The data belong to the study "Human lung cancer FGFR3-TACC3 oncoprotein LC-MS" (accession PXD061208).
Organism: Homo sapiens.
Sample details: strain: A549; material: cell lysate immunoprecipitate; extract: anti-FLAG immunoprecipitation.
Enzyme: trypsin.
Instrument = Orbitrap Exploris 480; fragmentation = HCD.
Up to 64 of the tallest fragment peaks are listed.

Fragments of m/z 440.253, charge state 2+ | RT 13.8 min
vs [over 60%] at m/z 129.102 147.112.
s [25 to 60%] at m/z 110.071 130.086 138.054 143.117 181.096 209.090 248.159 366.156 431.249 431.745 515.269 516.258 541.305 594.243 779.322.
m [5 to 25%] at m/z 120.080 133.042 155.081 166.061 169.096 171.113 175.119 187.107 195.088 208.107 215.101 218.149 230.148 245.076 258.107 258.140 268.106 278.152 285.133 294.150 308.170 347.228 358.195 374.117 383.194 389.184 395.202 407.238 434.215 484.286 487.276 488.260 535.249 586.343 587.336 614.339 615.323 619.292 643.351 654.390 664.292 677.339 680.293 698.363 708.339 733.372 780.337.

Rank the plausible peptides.
QPLGHVTK, almost certain

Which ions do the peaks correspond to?
129.102 [y1-H2O]; 147.112 [y1]; 130.086 [y1-NH3]; 110.071 [Imm-H]; 248.159 [y2]; 515.269 [b5-H2O]; 431.249 [parent-H2O^2+]; 516.258 [b5-NH3]; 541.305 [y5]; 431.745 [parent-NH3^2+]; 209.090 [b2-NH3]; 143.117 [int(LG-CO)]; 654.390 [y6]; 258.140 [b5-H2O^2+]; 208.107 [b2-H2O]; 347.228 [y3]; 614.339 [b6-H2O]; 230.148 [y2-H2O]; 308.170 [int(LGH)]; 195.088 [int(GH)]; 615.323 [b6-NH3]; 358.195 [b7-H2O^2+]; 171.113 [int(LG)]; 407.238 [int(LGHV)]; 395.202 [int(GHVT)]; 484.286 [y4]

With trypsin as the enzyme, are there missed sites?
Missed sites: 0.

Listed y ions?
y1, y2, y3, y4, y5 and y6.

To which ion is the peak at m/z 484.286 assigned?
m/z 484.286, ion y4, the last 4 residues (HVTK), charge 1+.

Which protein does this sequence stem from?
Nucleolar and spindle-associated protein 1 (NUSAP1, Q9BXS6), residues 80 to 87.